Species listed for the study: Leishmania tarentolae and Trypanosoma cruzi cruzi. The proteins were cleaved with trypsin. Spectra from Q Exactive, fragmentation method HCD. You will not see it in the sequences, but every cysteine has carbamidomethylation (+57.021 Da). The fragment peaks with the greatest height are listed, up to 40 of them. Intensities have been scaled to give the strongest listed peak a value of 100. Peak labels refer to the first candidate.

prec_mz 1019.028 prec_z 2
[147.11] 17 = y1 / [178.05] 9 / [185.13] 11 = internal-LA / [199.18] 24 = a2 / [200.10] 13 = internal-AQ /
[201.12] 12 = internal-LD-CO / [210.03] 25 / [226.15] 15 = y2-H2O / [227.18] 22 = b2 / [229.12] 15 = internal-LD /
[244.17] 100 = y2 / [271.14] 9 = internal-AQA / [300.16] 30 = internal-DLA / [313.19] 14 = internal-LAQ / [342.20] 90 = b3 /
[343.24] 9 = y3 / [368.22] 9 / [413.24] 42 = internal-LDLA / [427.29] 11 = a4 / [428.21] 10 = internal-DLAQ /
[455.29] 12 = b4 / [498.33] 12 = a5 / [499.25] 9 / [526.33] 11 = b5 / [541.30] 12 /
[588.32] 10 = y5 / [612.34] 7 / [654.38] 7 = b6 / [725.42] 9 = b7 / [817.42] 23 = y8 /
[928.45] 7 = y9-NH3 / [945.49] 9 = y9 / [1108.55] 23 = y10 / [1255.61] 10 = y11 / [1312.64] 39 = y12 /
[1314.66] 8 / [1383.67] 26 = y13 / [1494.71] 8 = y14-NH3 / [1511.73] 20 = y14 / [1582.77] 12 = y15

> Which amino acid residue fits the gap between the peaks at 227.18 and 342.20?
The two peaks differ by 115.02; this matches aspartate (D), residue mass 115.03.

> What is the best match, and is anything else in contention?
LLDLAQAGFYQGTANMVPK
Estimated confidence: very strong, 99%

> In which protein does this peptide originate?
RESC1/2 CYTH-like domain-containing protein (LtaPh_2206300, A0A640KGE7, Leishmania tarentolae), residues 167 to 185.

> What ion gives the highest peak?
The peak at m/z 244.17 is y2: the last 2 residues (PK), charge 1+.

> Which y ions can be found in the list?
y1, y2, y3, y5, y8, y9, y10, y11, y12, y13, y14 and y15.

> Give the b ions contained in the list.
b2, b3, b4, b5, b6 and b7.